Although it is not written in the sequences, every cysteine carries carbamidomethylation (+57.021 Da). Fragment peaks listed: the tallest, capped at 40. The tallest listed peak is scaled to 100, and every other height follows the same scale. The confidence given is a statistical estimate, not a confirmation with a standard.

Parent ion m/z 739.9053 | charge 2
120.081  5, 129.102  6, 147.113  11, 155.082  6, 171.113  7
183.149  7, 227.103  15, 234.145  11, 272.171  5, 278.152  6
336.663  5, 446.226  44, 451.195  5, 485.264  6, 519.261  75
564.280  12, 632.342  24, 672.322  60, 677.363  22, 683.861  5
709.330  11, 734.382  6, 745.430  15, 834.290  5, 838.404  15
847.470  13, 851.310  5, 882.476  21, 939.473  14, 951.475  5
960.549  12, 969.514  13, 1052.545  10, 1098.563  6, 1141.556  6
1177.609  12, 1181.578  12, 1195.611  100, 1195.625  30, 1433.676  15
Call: LGLPESHILPGSMK (prob. 0.99)
Modified residues: none
Precursor mass error: -0.2 ppm
Share of listed intensity explained: 59%
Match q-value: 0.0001
Precursor neutral mass: 1477.796 Da
Interpreted peaks: 1195.611 y11+, 519.261 y5+, 632.342 y6+, 677.363 PESHIL internal, 882.476 y8+, 745.430 y7+, 227.103 PE internal, 969.514 y9+, 847.470 b8+, 564.280 PESHI internal, 1177.609 y11-H2O+, 960.549 b9+, 147.113 y1+, 171.113 b2+, 485.264 y9++, 1098.563 y10+, 278.152 y2+, 129.102 y1-H2O+, 155.082 PG internal, 734.382 b7+, 451.195 PESH internal

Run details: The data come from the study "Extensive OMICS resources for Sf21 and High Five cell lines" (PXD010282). Species listed for the study: Spodoptera frugiperda and Trichoplusia ni. Conditions of this sample: strain: High Five; material: cells; extract: tryptic peptides, high pH reversed-phase prefractionated; method: MaxQuant Andromeda peak list, HCD FTMS. Peptides were produced with trypsin as the protease. Charge deconvolution was applied to those fragments whose charge was readable.